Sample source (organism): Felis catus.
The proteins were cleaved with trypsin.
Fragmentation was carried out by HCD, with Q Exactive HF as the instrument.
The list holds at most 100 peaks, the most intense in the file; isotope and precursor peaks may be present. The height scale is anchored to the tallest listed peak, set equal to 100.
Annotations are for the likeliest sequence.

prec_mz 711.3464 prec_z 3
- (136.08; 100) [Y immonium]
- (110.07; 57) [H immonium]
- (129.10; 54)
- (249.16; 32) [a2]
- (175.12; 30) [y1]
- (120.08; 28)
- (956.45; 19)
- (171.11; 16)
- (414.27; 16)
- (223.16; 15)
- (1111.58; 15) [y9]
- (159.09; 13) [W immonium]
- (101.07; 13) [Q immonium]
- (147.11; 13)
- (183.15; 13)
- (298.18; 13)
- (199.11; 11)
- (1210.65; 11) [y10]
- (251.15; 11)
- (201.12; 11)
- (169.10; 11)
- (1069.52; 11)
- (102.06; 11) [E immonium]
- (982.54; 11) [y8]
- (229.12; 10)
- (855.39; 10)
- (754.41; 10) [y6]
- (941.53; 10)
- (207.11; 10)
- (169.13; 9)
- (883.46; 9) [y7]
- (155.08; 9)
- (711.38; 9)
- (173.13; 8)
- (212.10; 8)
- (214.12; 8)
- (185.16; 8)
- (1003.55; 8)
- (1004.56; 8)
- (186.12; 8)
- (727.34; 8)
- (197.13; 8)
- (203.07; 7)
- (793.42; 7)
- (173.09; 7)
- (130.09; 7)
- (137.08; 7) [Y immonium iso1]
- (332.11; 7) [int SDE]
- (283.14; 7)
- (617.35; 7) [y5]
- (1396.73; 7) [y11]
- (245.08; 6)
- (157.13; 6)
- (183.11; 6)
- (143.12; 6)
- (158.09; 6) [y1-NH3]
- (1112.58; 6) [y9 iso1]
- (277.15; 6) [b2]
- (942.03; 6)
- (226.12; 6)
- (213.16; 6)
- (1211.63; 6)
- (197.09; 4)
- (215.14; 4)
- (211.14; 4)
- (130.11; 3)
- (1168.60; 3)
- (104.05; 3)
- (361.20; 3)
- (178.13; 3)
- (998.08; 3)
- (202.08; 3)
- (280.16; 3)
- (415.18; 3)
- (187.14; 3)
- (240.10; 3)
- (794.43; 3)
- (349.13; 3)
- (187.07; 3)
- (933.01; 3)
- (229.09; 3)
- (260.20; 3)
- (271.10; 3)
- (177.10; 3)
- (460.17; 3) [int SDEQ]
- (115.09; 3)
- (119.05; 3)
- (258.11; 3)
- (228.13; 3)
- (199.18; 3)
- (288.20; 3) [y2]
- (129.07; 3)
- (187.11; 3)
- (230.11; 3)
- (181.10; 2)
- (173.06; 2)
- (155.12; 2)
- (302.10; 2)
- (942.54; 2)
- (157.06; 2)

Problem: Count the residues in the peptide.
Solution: 17 residues.

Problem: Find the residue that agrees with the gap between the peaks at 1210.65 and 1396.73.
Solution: Measured gap 186.08 versus residue mass 186.08: a match to tryptophan (W).

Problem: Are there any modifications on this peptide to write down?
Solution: No, none.

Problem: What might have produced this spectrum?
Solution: LYSDEQWVEVEHTEVLR - 0.99

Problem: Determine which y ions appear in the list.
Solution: y1, y2, y5, y6, y7, y8, y9, y10 and y11.

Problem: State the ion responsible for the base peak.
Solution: The peak at m/z 136.08 is assigned to Y immonium, which represents the immonium ion of tyrosine.

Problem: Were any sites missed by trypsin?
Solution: Missed cleavages: none.

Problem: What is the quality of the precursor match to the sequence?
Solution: Taking 711.3480 as the calculated m/z, the error equals -2.3 ppm.